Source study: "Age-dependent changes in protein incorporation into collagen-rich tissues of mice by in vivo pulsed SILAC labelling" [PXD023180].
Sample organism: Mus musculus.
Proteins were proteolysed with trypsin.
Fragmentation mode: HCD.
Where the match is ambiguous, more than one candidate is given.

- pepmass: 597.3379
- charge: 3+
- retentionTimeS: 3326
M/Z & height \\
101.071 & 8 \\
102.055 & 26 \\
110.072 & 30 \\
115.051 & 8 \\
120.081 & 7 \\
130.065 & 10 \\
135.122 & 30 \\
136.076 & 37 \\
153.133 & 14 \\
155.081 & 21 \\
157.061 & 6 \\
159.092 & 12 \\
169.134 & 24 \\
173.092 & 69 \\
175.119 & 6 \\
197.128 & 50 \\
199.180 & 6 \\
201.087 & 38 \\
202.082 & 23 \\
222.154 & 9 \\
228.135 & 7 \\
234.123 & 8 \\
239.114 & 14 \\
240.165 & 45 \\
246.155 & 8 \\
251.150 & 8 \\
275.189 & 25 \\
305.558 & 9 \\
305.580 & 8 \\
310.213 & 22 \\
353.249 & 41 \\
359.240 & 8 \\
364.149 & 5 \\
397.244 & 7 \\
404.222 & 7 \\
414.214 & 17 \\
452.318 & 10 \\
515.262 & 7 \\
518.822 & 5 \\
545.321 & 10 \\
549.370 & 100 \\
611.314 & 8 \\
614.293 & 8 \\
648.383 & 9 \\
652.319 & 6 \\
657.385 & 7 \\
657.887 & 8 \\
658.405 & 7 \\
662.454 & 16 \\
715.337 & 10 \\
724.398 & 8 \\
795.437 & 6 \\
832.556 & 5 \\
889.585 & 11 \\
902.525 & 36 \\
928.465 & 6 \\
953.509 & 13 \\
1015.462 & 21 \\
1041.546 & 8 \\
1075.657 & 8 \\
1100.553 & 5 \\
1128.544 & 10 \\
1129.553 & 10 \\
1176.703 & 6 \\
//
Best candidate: AEYLHTWGGLLPVISK[+6.0201] (99%)
PTMs: a heavy SILAC label on K16; Formula: C79[13C]6H130N20O22; Monoisotopic mass: 1788.9870 Da; Mass error: +2.7 ppm; Matched intensity: 76%; Bonds covered: 14 of 15; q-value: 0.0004; Order taken from the database: A1-E2
Fragment matches:
102.055: immonium E
110.072: immonium H
115.051: internal GG
135.122: y1-H2O
136.076: immonium Y
153.133: y1
159.092: immonium W
169.134: internal PV-CO
173.092: a2
197.128: internal PV
201.087: b2
222.154: y2-H2O
228.135: internal GGL
239.114: internal HT
240.165: y2
251.150: internal LH
275.189: y5 2+
310.213: internal LPV
353.249: y3
364.149: b3
397.244: internal PVIS
414.214: internal YLH
452.318: y4
515.262: internal YLHT
549.370: y5
614.293: b5
648.383: y12-H2O 2+
657.385: y12 2+
657.887: y12 2+ isotope
662.454: y6
715.337: b6
832.556: y8
889.585: y9
1015.462: b9
1075.657: y10
1100.553: a10
1128.544: b10
1129.553: b10 isotope
1176.703: y11